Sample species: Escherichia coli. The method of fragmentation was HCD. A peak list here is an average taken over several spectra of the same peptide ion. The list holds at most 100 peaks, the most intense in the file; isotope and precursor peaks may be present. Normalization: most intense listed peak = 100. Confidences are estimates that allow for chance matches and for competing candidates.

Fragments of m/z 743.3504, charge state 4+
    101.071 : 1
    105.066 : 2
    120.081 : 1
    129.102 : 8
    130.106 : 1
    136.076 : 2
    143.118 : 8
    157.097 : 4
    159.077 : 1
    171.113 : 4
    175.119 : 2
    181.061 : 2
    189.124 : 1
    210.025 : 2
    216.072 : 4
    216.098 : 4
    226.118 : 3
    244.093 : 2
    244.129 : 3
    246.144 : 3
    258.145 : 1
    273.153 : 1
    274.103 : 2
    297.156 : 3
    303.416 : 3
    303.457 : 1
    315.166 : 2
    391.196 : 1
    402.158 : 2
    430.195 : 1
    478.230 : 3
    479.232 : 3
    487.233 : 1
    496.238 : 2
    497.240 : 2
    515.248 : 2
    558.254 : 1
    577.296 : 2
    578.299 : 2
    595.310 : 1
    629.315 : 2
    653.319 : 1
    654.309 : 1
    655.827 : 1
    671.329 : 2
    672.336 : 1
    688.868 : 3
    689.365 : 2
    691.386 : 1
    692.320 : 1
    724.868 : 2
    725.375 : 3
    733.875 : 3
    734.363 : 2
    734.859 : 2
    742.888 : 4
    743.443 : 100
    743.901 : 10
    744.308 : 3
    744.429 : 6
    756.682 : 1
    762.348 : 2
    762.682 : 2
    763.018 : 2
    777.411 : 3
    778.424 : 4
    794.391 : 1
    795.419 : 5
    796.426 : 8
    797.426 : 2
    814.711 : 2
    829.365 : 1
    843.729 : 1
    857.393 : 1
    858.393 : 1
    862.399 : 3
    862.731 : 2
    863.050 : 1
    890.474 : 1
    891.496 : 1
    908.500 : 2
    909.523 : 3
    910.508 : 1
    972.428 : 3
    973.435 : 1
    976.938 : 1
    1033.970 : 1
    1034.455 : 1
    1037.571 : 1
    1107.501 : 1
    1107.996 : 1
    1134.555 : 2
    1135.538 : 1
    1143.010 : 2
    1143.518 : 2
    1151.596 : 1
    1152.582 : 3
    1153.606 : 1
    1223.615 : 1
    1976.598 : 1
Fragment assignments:
y1 +R	175.119
y5	629.315
y5²⁺	315.166
y7 +NN	857.393
y8 +N(deam)	972.428
y17²⁺	1033.970
y18²⁺ +F	1107.501
y19²⁺ +A	1143.010
y19³⁺	762.348
y23³⁺	862.399
b2 +GL	171.113
b3 +S	258.145
a2	143.118
internal SGV-H2O	226.118
internal SGV	244.129
internal YNI	391.196
immonium Q	101.071
immonium F	120.081
immonium Y	136.076
y19³⁺ 13C	762.682
y19³⁺ 13C2	763.018
y7 13C	858.393
y23³⁺ 13C	862.731
y8 13C	973.435
y17²⁺ 13C	1034.455
y18²⁺ 13C	1107.996
y19²⁺ 13C	1143.518
Proposed sequence: GLSQGSGVAFDNEKFAYNIN(deam)NNGHM(ox)LR
Estimated confidence: 0.55
Lower-ranked matches: GLSQGSGVAFDNEKFAYNINNN(deam)GHM(ox)LR (confidence 0.40)
Protein: Maltoporin (lamB, P02943)
Residues: 270-296
Taxon: Escherichia coli